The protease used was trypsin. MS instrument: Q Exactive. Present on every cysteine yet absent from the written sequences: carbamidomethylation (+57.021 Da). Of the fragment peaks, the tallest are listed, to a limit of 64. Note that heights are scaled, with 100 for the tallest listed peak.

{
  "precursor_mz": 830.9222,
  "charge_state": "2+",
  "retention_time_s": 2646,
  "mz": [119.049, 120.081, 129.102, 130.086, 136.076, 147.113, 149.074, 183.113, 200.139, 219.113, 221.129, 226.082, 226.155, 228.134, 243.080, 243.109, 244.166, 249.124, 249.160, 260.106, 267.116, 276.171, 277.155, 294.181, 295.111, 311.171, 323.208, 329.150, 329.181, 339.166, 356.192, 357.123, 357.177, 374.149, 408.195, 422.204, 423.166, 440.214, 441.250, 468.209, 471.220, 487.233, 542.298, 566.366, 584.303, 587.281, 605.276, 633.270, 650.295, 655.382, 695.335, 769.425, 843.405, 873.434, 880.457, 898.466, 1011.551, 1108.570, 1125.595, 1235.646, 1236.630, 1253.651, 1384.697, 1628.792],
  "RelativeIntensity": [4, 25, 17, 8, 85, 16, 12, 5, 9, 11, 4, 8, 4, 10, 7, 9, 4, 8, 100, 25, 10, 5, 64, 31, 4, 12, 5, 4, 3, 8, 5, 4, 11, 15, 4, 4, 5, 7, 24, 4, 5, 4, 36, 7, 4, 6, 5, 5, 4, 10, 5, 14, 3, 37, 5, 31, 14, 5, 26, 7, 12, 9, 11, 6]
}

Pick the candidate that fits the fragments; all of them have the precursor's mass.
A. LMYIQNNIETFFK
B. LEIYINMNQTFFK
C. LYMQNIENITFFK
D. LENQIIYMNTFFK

(C)

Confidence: 99%
Peaks accounted for:
immonium F 120.081
y_1-H2O 129.102
y_1-NH3 130.086
immonium Y 136.076
y_1 147.113
internal-NI-CO 200.139
internal-TF-CO 221.129
internal-NI 228.134
internal-QN 243.109
internal-TF 249.124
a_2 249.160
internal-MQ 260.106
internal-YM-CO 267.116
y_2-H2O 276.171
b_2 277.155
y_2 294.181
internal-YM 295.111
internal-NIT-H2O 311.171
internal-NIT 329.181
internal-NIE-H2O 339.166
internal-QNI 356.192
internal-NIE 357.177
internal-MQN 374.149
b_3 408.195
internal-YMQ 423.166
y_3 441.250
internal-NIEN 471.220
internal-MQNI 487.233
y_4 542.298
b_5-NH3 633.270
b_5 650.295
y_5 655.382
y_6 769.425
y_7-H2O 880.457
y_7 898.466
y_8 1011.551
y_9-NH3 1108.570
y_9 1125.595
y_10-H2O 1235.646
y_10-NH3 1236.630
y_10 1253.651
y_11 1384.697